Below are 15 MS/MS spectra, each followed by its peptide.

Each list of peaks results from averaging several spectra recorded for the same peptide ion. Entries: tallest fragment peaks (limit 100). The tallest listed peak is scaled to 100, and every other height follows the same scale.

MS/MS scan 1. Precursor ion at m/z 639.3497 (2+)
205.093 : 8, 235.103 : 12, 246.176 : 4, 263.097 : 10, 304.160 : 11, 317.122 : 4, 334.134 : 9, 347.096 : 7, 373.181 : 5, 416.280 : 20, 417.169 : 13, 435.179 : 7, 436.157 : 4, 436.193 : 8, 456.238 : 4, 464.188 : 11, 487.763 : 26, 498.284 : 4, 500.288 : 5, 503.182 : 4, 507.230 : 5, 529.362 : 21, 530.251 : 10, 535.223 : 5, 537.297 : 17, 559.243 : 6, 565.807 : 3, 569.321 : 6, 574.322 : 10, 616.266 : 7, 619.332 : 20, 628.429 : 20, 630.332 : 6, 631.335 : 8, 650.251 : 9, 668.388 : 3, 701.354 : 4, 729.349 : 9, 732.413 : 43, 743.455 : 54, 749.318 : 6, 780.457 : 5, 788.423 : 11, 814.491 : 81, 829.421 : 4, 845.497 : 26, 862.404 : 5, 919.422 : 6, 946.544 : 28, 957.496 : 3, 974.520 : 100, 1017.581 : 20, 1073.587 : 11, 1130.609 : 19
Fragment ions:
246.18  y2 +VK
416.28  y4 +GL
529.36  y5 +L
628.43  y6 +V
743.46  y7 +D
814.49  y8 +A
974.52  y9 +C(cam)
487.76  y9²⁺
1073.59  y10 +V
537.30  y10²⁺
1130.61  y11 +G
565.81  y11²⁺
205.09  b2 +FG
304.16  b3 +V
464.19  b4 +C(cam)
535.22  b5 +A
650.25  b6 +D
749.32  b7 +V
862.40  b8 +L
919.42  b9 +G
957.50  y9-NH3
436.19  a4
507.23  a5
630.33  precursor-H2O²⁺
317.12  int GVC(cam)
347.10  int C(cam)AD
Top candidate: FGVC(cam)ADVLGLVK
Match confidence: 99%
Intensity explained: 61%
Backbone bonds with an ion: 10 of 11

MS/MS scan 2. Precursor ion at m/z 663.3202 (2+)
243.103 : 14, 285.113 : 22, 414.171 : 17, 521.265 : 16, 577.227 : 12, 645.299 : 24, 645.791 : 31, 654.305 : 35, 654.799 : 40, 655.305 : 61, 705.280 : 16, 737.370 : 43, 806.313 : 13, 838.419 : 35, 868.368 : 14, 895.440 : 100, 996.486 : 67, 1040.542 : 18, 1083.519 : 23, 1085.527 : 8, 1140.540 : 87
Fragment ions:
737.37  y7
838.42  y8 +T
895.44  y9 +G
996.49  y10 +T
1083.52  y11 +S
1140.54  y12 +G
243.10  b3 +GQG
654.31  precursor-H2O²⁺
654.80  precursor-NH3²⁺
655.31  precursor-NH3²⁺ 13C
Top candidate: GQGSTGTSDFAVAK
Match confidence: 90%
Intensity explained: 73%
Backbone bonds with an ion: 6 of 13

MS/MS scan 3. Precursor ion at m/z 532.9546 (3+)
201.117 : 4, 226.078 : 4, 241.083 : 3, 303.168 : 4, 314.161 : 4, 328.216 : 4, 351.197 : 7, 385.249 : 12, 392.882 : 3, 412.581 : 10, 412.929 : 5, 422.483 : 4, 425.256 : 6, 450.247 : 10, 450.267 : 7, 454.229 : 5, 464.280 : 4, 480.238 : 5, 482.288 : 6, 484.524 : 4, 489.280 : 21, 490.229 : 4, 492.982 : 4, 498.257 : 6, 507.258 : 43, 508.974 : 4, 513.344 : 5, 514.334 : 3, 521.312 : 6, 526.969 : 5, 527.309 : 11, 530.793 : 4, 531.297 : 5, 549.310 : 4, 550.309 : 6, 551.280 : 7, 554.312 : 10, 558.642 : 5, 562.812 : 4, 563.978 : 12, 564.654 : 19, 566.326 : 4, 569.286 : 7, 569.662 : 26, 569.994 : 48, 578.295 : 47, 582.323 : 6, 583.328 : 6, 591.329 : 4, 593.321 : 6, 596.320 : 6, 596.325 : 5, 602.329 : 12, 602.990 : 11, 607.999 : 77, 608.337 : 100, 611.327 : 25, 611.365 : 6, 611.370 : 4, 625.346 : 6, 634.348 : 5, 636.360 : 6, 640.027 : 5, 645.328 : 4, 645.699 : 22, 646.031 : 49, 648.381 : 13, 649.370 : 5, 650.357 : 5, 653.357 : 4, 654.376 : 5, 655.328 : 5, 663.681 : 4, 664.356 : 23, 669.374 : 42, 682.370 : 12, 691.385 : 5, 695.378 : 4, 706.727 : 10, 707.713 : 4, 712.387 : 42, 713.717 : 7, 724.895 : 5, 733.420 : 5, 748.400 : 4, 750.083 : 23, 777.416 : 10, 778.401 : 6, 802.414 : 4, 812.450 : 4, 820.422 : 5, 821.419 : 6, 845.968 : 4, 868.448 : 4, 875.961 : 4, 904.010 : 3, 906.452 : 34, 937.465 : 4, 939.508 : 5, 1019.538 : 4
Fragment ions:
303.17  y3 +GAR
450.25  y4 +F
507.26  y5 +G
578.30  y6 +A
691.39  y7 +L
820.42  y8 +E
549.31  b6
648.38  b7 +V
777.42  b8 +E
906.45  b9 +E
1019.54  b10 +L
490.23  y5-NH3
802.41  y8-H2O
531.30  b6-H2O
521.31  a6
Top candidate: GIGHAIVEELAGFGAR
Match confidence: 99%
Intensity explained: 18%
Backbone bonds with an ion: 8 of 15

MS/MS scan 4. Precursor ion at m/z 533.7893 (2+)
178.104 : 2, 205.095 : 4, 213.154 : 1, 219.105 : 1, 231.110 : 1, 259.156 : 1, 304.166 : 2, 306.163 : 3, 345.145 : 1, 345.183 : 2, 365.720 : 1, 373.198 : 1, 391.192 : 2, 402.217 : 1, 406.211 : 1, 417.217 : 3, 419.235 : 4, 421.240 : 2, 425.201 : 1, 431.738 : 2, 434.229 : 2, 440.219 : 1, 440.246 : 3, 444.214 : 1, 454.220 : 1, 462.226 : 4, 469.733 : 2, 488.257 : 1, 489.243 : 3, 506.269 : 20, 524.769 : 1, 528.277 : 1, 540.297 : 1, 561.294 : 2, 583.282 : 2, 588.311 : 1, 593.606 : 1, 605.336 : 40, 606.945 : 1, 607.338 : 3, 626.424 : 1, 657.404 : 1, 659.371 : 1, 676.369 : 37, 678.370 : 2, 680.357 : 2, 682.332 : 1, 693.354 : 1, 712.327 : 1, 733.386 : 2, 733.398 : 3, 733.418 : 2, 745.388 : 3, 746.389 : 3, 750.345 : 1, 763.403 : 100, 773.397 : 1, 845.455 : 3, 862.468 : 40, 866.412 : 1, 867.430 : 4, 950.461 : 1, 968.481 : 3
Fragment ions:
419.24  y3 +IMR
506.27  y4 +S
605.34  y5 +V
676.37  y6 +A
763.40  y7 +S
862.47  y8 +V
431.74  y8²⁺
205.10  b2 +GF
391.19  b4 +VS
462.23  b5 +A
561.29  b6 +V
488.26  y4-H2O
489.24  y4-NH3
588.31  y5-NH3
745.39  y7-H2O
373.20  y7-H2O²⁺
444.21  b5-H2O
434.23  a5
Top candidate: GFVSAVSIMR
Match confidence: 99%
Intensity explained: 78%
Backbone bonds with an ion: 6 of 9
Protein: 1-acyl-sn-glycerol-3-phosphate acyltransferase PLS1 (PLS1, Q41745)
Protein's organism: Zea mays

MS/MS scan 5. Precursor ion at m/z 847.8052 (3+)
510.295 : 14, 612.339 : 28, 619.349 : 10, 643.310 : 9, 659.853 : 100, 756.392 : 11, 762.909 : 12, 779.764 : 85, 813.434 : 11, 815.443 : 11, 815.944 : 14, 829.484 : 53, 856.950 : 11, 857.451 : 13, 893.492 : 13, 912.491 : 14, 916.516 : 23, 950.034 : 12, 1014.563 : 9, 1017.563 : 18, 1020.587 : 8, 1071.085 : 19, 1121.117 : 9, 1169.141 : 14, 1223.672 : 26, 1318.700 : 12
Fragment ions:
619.35  y5
829.48  y7 +PL
916.52  y8 +S
1017.56  y9 +T
1318.70  y12 +PGF
659.85  y12²⁺
815.44  y15²⁺ +PTI
893.49  y16²⁺ +R
950.03  y17²⁺ +L
1071.09  y19²⁺ +NQ
1169.14  y21²⁺ +PV
779.76  y21³⁺
643.31  b6
756.39  b7 +L
912.49  b8 +R
1223.67  b11 +PTI
612.34  b11²⁺
762.91  b14²⁺ +PGF
813.43  b15²⁺ +T
856.95  b16²⁺ +S
815.94  y15²⁺ 13C
857.45  b16²⁺ 13C
Top candidate: GFPVNQLRPTIPGFTSPLSIIMR
Match confidence: 90%
Intensity explained: 93%
Backbone bonds with an ion: 10 of 22

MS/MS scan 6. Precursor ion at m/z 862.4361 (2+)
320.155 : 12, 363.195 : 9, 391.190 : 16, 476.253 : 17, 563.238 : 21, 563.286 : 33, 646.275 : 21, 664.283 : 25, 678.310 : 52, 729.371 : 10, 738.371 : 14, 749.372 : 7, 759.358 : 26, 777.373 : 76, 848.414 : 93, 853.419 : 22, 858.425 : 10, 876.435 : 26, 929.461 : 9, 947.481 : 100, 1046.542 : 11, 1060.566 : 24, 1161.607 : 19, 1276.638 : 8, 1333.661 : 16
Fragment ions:
476.25  y4
563.29  y5 +S
678.31  y6 +D
848.41  y8 +AV
1060.57  y10 +IV
1276.64  y12 +DT
1333.66  y13 +G
738.37  y15²⁺ +AA
320.16  b3 +FTA
391.19  b4 +A
563.24  b6 +GD
664.28  b7 +T
777.37  b8 +I
876.44  b9 +V
947.48  b10 +A
1046.54  b11 +V
729.37  y15-H2O²⁺
646.28  b7-H2O
759.36  b8-H2O
858.43  b9-H2O
929.46  b10-H2O
363.20  a4
749.37  a8
853.42  precursor-H2O²⁺
Top candidate: FTAAGDTIVAVDSPFGR
Match confidence: 99%
Intensity explained: 97%
Backbone bonds with an ion: 12 of 16

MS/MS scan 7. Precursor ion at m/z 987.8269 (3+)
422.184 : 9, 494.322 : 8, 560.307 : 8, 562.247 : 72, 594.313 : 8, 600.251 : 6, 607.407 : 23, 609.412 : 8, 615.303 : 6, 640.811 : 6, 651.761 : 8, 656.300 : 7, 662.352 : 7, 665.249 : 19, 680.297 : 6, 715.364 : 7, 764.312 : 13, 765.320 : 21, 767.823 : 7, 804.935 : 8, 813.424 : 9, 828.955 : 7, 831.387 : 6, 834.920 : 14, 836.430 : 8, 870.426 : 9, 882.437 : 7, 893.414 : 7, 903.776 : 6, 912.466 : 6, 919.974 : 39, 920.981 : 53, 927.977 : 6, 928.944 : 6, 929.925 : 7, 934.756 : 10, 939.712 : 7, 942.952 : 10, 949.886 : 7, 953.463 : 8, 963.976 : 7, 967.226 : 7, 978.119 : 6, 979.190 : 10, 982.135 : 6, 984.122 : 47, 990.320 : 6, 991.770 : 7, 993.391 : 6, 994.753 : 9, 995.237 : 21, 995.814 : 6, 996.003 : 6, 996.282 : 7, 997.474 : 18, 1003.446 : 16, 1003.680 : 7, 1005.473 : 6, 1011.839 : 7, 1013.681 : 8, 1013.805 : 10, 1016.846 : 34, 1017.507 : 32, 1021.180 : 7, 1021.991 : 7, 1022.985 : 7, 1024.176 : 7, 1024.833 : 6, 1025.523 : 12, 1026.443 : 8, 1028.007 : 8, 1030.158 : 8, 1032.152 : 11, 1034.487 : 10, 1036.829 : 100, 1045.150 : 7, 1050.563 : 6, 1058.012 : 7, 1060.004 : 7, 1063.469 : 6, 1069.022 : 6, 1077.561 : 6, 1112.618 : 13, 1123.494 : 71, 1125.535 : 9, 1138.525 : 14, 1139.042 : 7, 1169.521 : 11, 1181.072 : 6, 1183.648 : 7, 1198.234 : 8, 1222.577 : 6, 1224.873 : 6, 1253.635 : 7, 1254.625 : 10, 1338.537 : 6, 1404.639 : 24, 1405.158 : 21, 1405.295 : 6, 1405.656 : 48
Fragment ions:
665.25  y6
764.31  y7 +V
1026.44  y9 +YV
1123.49  y10 +P
562.25  y10²⁺
1222.58  y11 +V
1063.47  y20²⁺
494.32  b5
607.41  b6 +L
1112.62  b10
1183.65  b11 +A
1169.52  y22-NH3²⁺
982.14  precursor-NH3³⁺
Top candidate: GLPIILNDYIAGQEAGNVPYVVEN(deam)GC(cam)GK
Match confidence: 90%
Intensity explained: 20%
Backbone bonds with an ion: 10 of 27

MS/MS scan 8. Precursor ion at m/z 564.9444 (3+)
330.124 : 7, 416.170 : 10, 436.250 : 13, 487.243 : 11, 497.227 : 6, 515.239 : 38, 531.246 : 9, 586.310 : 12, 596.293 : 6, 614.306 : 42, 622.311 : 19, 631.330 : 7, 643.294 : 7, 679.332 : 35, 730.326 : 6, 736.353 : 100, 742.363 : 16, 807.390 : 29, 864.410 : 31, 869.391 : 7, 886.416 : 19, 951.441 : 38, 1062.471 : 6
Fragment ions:
436.25  y4
622.31  y6 +GE
679.33  y7 +G
736.35  y8 +G
807.39  y9 +A
864.41  y10 +G
951.44  y11 +S
416.17  b4
515.24  b5 +V
614.31  b6 +V
742.36  b7 +Q
886.42  b9 +SG
1062.47  y12-NH3
531.25  y12-H2O²⁺
497.23  b5-H2O
596.29  b6-H2O
869.39  b9-NH3
487.24  a5
586.31  a6
330.12  int DDV
Top candidate: GKDDVVQSGAGGGEFAAK
Match confidence: 99%
Intensity explained: 96%
Backbone bonds with an ion: 10 of 17
Protein: Aquaporin PIP2-2 (PIP2-2, Q9ATM8)
Protein's organism: Zea mays

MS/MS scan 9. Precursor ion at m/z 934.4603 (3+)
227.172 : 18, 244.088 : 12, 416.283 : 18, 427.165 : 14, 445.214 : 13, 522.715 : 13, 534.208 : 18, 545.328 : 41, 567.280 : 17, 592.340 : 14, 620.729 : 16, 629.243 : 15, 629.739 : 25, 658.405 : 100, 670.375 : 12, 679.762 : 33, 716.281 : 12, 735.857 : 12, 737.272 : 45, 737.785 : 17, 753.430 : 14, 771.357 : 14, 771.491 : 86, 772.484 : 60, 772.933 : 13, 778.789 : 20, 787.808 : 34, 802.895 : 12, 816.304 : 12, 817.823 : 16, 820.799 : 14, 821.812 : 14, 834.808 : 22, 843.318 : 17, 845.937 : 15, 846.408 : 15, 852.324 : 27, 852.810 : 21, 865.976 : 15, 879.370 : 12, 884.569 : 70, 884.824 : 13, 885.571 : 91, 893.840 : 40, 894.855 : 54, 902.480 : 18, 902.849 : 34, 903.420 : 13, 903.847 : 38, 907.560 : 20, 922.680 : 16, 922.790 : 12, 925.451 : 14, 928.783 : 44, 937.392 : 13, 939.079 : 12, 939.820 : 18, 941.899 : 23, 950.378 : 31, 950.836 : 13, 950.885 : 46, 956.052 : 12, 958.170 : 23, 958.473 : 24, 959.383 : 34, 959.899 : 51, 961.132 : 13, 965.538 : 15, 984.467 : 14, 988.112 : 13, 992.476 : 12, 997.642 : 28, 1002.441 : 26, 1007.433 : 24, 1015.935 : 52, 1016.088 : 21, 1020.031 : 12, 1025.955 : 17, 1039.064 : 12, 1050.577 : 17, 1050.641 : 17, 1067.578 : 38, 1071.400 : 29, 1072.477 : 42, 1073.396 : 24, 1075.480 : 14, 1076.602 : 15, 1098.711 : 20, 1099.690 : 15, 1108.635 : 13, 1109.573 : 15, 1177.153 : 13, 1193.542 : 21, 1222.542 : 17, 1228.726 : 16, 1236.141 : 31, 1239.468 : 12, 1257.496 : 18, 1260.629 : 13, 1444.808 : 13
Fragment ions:
416.28  y4
545.33  y5 +E
658.41  y6 +L
771.49  y7 +L
884.57  y8 +L
997.64  y9 +L
1098.71  y10 +T
772.93  y14²⁺
865.98  y15²⁺ +W
244.09  b2 +EN
1071.40  b10
1257.50  b11 +W
629.24  b11²⁺
679.76  b12²⁺ +T
737.27  b13²⁺ +D
787.81  b14²⁺ +T
852.32  b15²⁺ +E
902.85  b16²⁺ +T
959.38  b17²⁺ +L
1015.94  b18²⁺ +L
1072.48  b19²⁺ +L
1193.54  b21²⁺ +LE
1239.47  b11-H2O
620.73  b11-NH3²⁺
778.79  b14-H2O²⁺
843.32  b15-H2O²⁺
893.84  b16-H2O²⁺
950.38  b17-H2O²⁺
950.89  b17-NH3²⁺
1007.43  b18-NH3²⁺
928.78  precursor-NH3³⁺
227.17  int LL
737.79  b13²⁺ 13C
772.48  y7 13C
959.90  b17²⁺ 13C
Top candidate: ENMENHASSAWTDTETLLLLEGVLK
Match confidence: 99%
Intensity explained: 50%
Backbone bonds with an ion: 13 of 24

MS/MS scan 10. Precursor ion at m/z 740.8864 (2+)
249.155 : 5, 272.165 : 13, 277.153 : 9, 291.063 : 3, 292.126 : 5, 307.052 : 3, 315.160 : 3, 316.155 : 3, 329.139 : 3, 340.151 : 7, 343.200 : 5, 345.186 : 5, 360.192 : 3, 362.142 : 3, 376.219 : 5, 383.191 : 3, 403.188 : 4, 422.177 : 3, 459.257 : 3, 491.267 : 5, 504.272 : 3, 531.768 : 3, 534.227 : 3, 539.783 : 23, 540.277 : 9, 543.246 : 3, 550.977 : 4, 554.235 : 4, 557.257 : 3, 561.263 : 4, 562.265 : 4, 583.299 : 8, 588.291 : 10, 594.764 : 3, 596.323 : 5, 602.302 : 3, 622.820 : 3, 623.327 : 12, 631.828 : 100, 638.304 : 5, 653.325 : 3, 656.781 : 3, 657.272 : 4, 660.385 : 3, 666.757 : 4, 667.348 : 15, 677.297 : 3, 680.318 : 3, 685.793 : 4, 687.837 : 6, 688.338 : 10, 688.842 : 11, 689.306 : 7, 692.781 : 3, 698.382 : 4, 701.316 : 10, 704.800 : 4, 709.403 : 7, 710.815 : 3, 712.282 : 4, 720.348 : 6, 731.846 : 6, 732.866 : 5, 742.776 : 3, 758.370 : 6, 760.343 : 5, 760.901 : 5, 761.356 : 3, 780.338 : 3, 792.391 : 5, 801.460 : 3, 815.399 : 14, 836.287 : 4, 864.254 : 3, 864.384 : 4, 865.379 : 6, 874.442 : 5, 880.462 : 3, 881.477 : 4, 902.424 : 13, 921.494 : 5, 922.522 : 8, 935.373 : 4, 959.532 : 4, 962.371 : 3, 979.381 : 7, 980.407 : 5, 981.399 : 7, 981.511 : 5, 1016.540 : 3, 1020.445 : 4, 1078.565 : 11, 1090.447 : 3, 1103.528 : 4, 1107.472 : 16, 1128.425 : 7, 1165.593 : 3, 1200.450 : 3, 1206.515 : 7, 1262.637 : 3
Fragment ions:
360.19  y4
459.26  y5 +V
596.32  y6 +H
709.40  y7 +L
880.46  y9 +GN
981.51  y10 +T
491.27  y10²⁺
1078.57  y11 +P
539.78  y11²⁺
1165.59  y12 +S
583.30  y12²⁺
1262.64  y13 +P
631.83  y13²⁺
667.35  y14²⁺ +A
316.16  b3 +FAP
403.19  b4 +S
622.82  y13-H2O²⁺
623.33  y13-NH3²⁺
1103.53  b11-H2O
383.19  int PSPT
540.28  y11²⁺ 13C
Top candidate: FAPSPTGNLHVGGAR
Match confidence: 99%
Intensity explained: 37%
Backbone bonds with an ion: 10 of 14

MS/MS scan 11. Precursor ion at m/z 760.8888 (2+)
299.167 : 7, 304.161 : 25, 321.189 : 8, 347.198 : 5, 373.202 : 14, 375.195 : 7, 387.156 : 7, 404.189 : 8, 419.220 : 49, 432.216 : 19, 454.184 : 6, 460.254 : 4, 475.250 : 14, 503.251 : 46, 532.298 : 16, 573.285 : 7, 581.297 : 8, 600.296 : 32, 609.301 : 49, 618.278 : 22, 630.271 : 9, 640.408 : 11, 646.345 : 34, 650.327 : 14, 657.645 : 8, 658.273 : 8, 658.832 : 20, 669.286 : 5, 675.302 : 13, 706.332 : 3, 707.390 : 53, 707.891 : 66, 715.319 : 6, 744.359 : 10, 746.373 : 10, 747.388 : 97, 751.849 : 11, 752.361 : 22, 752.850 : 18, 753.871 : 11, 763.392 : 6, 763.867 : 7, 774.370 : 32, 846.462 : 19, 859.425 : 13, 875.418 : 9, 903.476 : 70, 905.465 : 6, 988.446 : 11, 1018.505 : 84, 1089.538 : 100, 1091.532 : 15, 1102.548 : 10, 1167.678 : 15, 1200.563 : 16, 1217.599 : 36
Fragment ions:
419.22  y4
532.30  y5 +I
646.35  y6 +N
747.39  y7 +T
846.46  y8 +V
903.48  y9 +G
1018.51  y10 +D
1089.54  y11 +A
1217.60  y12 +Q
609.30  y12²⁺
658.83  y13²⁺ +V
304.16  b3 +GFV
432.22  b4 +Q
503.25  b5 +A
618.28  b6 +D
675.30  b7 +G
774.37  b8 +V
875.42  b9 +T
1102.55  b11 +NI
1200.56  y12-NH3
600.30  y12-H2O²⁺
650.33  y13-NH3²⁺
658.27  b7-NH3
746.37  a8
752.36  precursor-NH3²⁺
299.17  int VQA
375.20  int FVQ
752.85  precursor-NH3²⁺ 13C
Top candidate: GFVQADGVTNISQGK
Match confidence: 99%
Intensity explained: 72%
Backbone bonds with an ion: 10 of 14

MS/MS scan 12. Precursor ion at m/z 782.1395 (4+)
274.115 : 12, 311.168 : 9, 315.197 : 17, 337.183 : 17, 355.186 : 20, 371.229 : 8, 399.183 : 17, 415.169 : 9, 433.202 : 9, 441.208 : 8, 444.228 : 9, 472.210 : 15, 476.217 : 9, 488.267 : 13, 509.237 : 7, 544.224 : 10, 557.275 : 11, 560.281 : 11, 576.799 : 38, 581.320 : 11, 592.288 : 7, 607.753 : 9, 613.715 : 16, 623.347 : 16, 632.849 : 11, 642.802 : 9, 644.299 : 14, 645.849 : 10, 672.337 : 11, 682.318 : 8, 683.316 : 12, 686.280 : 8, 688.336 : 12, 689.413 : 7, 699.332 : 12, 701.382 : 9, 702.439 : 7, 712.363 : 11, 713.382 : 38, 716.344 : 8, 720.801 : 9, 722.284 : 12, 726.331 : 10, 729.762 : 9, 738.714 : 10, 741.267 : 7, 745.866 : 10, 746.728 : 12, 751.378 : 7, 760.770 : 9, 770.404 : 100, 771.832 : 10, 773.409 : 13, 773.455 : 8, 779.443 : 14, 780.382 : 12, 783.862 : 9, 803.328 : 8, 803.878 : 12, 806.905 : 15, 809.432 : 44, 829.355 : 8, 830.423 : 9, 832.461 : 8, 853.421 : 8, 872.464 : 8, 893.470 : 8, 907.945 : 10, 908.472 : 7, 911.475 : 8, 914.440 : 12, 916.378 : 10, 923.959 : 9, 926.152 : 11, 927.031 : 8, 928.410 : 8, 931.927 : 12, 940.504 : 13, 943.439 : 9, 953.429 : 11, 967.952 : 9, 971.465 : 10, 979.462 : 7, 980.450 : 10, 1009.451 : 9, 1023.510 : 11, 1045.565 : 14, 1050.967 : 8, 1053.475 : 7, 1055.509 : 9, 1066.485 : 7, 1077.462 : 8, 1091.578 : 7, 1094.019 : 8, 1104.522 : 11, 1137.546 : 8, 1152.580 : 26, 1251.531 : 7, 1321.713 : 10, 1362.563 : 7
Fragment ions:
371.23  y3 +VPR
713.38  y7
770.40  y8 +G
940.50  y10 +GI
1055.51  y11 +D
1152.58  y12 +P
576.80  y12²⁺
472.21  b4
829.36  b7 +IDE
928.41  b8 +V
581.32  y5-H2O
682.32  b6-H2O
1023.51  b9-H2O
274.12  a2
Top candidate: DWGLIDEVIENRPASFMPDGIGGGLDVPR
Match confidence: 90%
Intensity explained: 25%
Backbone bonds with an ion: 9 of 28

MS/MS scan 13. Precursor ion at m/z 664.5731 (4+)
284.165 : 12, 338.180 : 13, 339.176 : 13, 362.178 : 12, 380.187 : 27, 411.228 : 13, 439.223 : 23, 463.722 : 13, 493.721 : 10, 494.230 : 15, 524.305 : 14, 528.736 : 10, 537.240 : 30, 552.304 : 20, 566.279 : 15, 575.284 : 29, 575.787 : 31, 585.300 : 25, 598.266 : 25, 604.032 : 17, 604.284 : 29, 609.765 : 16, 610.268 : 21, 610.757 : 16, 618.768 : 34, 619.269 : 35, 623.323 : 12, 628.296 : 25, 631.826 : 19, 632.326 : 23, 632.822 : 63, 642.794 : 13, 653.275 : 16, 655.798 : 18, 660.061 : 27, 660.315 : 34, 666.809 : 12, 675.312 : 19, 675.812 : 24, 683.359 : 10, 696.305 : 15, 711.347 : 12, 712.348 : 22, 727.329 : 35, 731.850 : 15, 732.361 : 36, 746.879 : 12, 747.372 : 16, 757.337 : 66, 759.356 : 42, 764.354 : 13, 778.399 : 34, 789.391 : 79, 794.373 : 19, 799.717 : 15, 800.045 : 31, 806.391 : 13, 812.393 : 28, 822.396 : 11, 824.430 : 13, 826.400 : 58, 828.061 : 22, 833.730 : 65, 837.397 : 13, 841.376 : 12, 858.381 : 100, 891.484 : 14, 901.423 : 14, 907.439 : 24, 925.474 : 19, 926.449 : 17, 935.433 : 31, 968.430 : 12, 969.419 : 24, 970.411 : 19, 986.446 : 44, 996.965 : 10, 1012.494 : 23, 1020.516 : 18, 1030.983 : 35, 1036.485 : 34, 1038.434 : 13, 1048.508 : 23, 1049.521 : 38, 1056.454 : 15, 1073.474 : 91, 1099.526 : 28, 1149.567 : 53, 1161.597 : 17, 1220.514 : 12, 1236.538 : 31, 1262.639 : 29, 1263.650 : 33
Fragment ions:
585.30  y6
732.36  y7 +F
789.39  y8 +G
926.45  y9 +H
463.72  y9²⁺
632.82  y12²⁺ +PQL
746.88  y14²⁺ +EV
812.39  y15²⁺ +M
996.97  y18²⁺ +THM
759.36  y20³⁺ +PW
604.03  y21⁴⁺ +H
380.19  b3 +EIH
764.35  b6 +PWT
901.42  b7 +H
696.31  b11²⁺
575.79  y11-NH3²⁺
362.18  b3-H2O
660.06  precursor-H2O⁴⁺
660.32  precursor-NH3⁴⁺
653.28  int PWTHM
604.28  y21⁴⁺ 13C
747.37  y14²⁺ 13C
Top candidate: EIHPWTHMMEVPQLHGFGPAANR
Match confidence: 99%
Intensity explained: 25%
Backbone bonds with an ion: 12 of 22

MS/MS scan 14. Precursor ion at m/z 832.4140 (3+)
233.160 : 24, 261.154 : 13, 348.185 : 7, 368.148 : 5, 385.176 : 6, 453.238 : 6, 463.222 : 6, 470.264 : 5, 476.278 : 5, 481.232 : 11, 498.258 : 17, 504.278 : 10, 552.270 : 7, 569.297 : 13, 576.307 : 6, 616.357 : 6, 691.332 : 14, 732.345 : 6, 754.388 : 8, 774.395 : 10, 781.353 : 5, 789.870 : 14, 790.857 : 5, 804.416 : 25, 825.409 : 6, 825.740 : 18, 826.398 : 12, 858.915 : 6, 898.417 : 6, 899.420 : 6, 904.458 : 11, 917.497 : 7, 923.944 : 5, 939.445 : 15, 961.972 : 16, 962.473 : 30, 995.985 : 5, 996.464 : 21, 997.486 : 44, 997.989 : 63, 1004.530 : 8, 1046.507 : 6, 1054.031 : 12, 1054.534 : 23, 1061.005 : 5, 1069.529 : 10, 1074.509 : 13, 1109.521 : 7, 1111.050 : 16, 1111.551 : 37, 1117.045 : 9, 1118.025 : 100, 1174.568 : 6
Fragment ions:
463.22  y4
576.31  y5 +I
691.33  y6 +D
804.42  y7 +L
917.50  y8 +L
1004.53  y9 +S
996.46  y17²⁺
1074.51  y19²⁺ +GV
1118.03  y20²⁺ +S
1174.57  y21²⁺ +I
261.15  b2 +FI
348.19  b3 +S
504.28  b5 +GV
732.35  y13-H2O²⁺
1109.52  y20-NH3²⁺
899.42  b8-H2O
233.16  a2
476.28  a5
826.40  precursor-H2O³⁺
Top candidate: FISGVFEHPFSDQSLLDIVGC(cam)K
Match confidence: 90%
Intensity explained: 39%
Backbone bonds with an ion: 10 of 21

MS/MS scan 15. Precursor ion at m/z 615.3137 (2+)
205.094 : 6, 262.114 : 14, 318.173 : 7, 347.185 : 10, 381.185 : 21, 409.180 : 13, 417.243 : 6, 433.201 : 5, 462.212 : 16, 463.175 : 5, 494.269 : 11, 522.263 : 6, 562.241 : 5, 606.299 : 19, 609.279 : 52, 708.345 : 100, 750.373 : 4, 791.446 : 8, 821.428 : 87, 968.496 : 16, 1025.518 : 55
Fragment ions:
347.19  y3 +AEK
462.21  y4 +D
609.28  y5 +F
708.35  y6 +V
821.43  y7 +I
968.50  y8 +F
1025.52  y9 +G
205.09  b2 +GF
262.11  b3 +G
409.18  b4 +F
522.26  b5 +I
381.19  a4
494.27  a5
606.30  precursor-H2O²⁺
318.17  int GFI
417.24  int GFIV
433.20  int VFDA
463.18  int FDAE
Top candidate: GFGFIVFDAEK
Match confidence: 99%
Intensity explained: 96%
Backbone bonds with an ion: 7 of 10

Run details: The material is from Zea mays. Frag. method: CID.